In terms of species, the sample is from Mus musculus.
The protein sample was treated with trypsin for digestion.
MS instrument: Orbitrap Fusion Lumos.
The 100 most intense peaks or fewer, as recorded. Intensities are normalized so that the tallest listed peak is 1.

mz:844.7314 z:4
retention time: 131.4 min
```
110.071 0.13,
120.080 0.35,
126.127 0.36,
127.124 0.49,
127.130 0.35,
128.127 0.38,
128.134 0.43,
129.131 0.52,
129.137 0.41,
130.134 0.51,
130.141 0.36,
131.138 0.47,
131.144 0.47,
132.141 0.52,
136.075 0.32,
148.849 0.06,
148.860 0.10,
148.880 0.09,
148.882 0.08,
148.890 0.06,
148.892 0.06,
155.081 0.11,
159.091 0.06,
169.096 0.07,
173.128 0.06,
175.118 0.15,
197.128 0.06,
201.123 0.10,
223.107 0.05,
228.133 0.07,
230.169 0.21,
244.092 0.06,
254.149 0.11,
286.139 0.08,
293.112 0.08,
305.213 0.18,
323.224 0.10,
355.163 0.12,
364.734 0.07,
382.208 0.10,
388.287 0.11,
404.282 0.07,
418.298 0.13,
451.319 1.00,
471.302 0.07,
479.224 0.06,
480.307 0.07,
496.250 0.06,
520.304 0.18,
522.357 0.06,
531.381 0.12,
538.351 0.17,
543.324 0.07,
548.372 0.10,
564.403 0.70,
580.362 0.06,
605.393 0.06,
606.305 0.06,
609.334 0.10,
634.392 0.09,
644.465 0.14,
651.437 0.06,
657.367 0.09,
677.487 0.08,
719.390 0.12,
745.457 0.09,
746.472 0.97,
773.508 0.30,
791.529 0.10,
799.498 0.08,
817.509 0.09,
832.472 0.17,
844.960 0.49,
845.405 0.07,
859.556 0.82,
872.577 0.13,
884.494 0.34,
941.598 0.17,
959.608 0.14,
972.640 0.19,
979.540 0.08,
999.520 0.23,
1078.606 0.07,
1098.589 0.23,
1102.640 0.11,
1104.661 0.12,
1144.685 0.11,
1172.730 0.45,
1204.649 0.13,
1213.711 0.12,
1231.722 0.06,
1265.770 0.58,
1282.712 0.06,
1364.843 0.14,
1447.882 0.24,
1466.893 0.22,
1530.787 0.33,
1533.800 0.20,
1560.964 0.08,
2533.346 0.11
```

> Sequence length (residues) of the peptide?
The peptide has 27 residues.

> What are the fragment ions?
y1 +K[TMTpro] at 451.32 | y2 +L at 564.40 | y3 +I at 677.49 | y4 +N at 791.53 | y8 at 1172.73 | b2 +[TMTpro]-TN at 520.30 | b4 +II at 746.47 | b5 +L at 859.56 | b6 +L at 972.64 | b8 +GD at 1144.69 | b9 +S at 1231.72 | y16-NH3^2 at 979.54 | b9-H2O at 1213.71 | a3 at 605.39 | int(ADG) at 244.09 | int(GVP) at 254.15 | int(LGD) at 286.14 | int(PGVQ) at 382.21 | int(PGVQN) at 496.25 | int(PGVQNI) at 609.33 | whole tag at 305.21 | tag reporter at 126.13 | tag reporter at 127.12 | tag reporter at 127.13 | tag reporter at 128.13 | tag reporter at 128.13 | tag reporter at 129.13 | tag reporter at 129.14 | tag reporter at 130.13 | tag reporter at 130.14 | tag reporter at 131.14 | tag reporter at 131.14 | tag reporter at 132.14

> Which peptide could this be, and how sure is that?
[TMTpro]-TNIILLGDSIGDLTMADGVPGVQNILK[TMTpro] (0.99)

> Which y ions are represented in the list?
y1, y2, y3, y4 and y8.

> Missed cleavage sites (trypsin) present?
No missed cleavages.